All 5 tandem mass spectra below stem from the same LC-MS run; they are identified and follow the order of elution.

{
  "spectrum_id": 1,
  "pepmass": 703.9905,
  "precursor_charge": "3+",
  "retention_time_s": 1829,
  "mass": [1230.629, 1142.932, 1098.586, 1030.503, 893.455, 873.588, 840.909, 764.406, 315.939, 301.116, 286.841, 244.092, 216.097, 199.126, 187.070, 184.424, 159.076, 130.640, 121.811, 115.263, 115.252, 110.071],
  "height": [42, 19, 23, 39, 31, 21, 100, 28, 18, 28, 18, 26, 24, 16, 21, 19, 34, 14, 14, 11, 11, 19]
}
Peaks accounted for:
* 110.07 = Imm-H
* 159.08 = a2
* 187.07 = b2
* 216.10 = internal EN-28
* 244.09 = internal EN
* 301.12 = b3
* 764.41 = y7
* 840.91 = y15^2
* 893.46 = y8
* 1030.50 = y9
* 1230.63 = y11
Call: GENEPSEHSIHENAYGLAR
Assignment confidence: very likely, 90%
Lower-ranked matches: none in contention
Theoretical neutral mass: 2108.9512 Da; Cleavages seen: 7 of 18; Precursor neutral mass: 2108.950 Da; Order not fixed by the main ion series: G1-E2, P5-H8, S9-I10, N13-R19

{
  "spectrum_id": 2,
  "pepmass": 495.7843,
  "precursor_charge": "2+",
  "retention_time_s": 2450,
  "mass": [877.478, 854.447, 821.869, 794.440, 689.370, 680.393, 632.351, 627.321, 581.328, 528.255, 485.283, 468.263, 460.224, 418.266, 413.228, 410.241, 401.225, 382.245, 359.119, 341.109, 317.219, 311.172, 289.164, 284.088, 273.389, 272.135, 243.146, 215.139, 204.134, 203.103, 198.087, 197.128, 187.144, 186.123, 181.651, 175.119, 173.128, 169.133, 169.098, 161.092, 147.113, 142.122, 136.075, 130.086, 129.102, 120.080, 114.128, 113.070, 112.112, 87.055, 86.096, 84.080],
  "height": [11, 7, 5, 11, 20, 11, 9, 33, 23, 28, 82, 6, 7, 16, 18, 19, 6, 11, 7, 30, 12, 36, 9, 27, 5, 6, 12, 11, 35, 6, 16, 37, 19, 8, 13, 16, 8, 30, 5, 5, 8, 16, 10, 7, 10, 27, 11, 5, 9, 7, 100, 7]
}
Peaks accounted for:
* 84.08 = Imm-K-17
* 86.10 = Imm-L/I
* 87.06 = Imm-N
* 112.11 = a1
* 129.10 = y1-18
* 130.09 = y1-17
* 136.08 = Imm-Y
* 147.11 = y1
* 169.13 = a2
* 186.12 = y2-18
* 187.14 = internal TI-28
* 197.13 = b2
* 204.13 = y2
* 215.14 = internal TI
* 311.17 = b3
* 317.22 = y3
* 382.25 = a4
* 410.24 = b4
* 418.27 = y4
* 581.33 = y5
* 680.39 = y6
* 794.44 = y7
Call: (+26.02)-LGNVYTIGK
Assignment confidence: very likely, 85%
Lower-ranked matches: none in contention
Theoretical neutral mass: 989.5546 Da; Cleavages seen: 7 of 8; Precursor neutral mass: 989.554 Da; Order not fixed by the main ion series: L1-G2

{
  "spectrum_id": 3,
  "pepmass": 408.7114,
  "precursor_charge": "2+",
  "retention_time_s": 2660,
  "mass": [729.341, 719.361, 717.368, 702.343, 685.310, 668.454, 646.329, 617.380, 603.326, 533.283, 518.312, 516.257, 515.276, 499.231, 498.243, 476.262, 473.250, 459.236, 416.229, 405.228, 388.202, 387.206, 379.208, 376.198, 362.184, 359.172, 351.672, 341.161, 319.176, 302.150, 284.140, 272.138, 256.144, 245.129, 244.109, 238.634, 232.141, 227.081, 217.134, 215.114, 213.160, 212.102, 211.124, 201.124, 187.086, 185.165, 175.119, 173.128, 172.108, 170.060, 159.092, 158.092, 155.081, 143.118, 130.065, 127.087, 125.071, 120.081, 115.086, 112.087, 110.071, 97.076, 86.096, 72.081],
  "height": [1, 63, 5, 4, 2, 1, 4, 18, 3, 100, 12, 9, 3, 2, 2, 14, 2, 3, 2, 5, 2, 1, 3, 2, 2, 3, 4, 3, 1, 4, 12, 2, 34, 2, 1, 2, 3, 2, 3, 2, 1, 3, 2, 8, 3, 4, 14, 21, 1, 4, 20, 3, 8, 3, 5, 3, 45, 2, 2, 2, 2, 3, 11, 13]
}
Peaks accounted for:
* 112.09 = Imm-R-17
* 120.08 = Imm-F
* 127.09 = internal GP-28
* 155.08 = internal GP
* 158.09 = y1-17
* 159.09 = Imm-W
* 175.12 = y1
* 215.11 = y2-17
* 217.13 = internal PF-28
* 232.14 = y2
* 238.63 = y4^2
* 244.11 = internal WG
* 245.13 = internal PF
* 256.14 = a2
* 284.14 = b2
* 302.15 = internal GPF
* 341.16 = b3
* 351.67 = y6-17^2
* 359.17 = internal GPFG
* 362.18 = y3-17
* 379.21 = y3
* 459.24 = y4-17
* 476.26 = y4
* 516.26 = y5-17
* 533.28 = y5
* 702.34 = y6-17
* 719.36 = y6
Call: PWGPFGR
Assignment confidence: near certain, 99%
Lower-ranked matches: none in contention
Theoretical neutral mass: 815.4079 Da; Cleavages seen: 6 of 6; Precursor neutral mass: 815.408 Da; Order not fixed by the main ion series: none

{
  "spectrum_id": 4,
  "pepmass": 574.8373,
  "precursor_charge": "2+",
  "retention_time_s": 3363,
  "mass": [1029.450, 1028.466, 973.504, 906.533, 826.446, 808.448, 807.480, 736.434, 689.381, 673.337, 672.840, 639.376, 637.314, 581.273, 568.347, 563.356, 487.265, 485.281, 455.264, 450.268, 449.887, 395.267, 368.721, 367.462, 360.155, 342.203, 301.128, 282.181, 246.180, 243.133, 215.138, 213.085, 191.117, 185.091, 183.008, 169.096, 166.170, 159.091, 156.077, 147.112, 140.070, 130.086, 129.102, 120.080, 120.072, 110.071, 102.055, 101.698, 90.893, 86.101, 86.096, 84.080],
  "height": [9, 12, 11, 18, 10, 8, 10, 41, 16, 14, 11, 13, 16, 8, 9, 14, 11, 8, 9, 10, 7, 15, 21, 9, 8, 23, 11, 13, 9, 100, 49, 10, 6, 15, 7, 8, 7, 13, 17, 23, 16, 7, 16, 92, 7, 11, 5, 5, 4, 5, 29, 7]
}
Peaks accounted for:
* 86.10 = Imm-L/I
* 102.06 = Imm-E
* 110.07 = Imm-H
* 156.08 = y1
* 169.10 = internal AP
* 215.14 = a2
* 243.13 = b2
* 282.18 = internal PAL
* 342.20 = b3
* 368.72 = y7^2
* 395.27 = internal PALI
* 455.26 = y4
* 568.35 = y5
* 639.38 = y6
* 736.43 = y7
* 807.48 = y8
* 906.53 = y9
Call: LEVAPALISVH
Assignment confidence: near certain, 99%
Lower-ranked matches: none in contention
Theoretical neutral mass: 1147.6601 Da; Cleavages seen: 7 of 10; Precursor neutral mass: 1147.660 Da; Order not fixed by the main ion series: L1-E2, I8-V10

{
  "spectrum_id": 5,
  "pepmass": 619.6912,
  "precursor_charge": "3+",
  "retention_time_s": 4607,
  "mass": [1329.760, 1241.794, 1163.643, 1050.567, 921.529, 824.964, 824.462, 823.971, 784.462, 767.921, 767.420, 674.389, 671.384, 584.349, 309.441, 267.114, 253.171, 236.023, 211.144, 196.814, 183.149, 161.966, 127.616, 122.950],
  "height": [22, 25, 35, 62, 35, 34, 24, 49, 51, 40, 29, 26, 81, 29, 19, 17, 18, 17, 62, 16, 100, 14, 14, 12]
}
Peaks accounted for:
* 183.15 = a2
* 211.14 = b2
* 584.35 = y5
* 671.38 = y6
* 674.39 = y12^2
* 767.42 = y14^2
* 767.92 = y14^2+i
* 784.46 = y7
* 823.97 = y15^2
* 921.53 = y8
* 1050.57 = y9
* 1163.64 = y10
* 1329.76 = y12-18
Call: PLLADALIEHLSPIQAR
Assignment confidence: near certain, 99%
Lower-ranked matches: none in contention
Theoretical neutral mass: 1856.0520 Da; Cleavages seen: 9 of 16; Precursor neutral mass: 1856.052 Da; Order not fixed by the main ion series: P1-L2, A4-D5, A6-L7, P13-R17

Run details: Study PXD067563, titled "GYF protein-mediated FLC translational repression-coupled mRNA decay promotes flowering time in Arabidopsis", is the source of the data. The sample material stems from Arabidopsis thaliana. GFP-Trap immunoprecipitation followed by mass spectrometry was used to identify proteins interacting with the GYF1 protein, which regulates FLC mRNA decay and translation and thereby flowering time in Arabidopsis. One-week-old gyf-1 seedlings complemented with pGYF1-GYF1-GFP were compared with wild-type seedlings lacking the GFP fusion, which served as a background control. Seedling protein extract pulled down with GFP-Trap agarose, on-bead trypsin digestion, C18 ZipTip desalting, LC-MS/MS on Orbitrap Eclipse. Experimental condition: material: seedlings; time: 1 week old; genotype: gyf-1 complemented with pGYF1-GYF1-GFP; treatment: GFP-Trap pull-down; extract: GFP-Trap immunoprecipitate, on-bead digest. Enzyme: trypsin. Recorded with HCD fragmentation (instrument: Orbitrap Eclipse).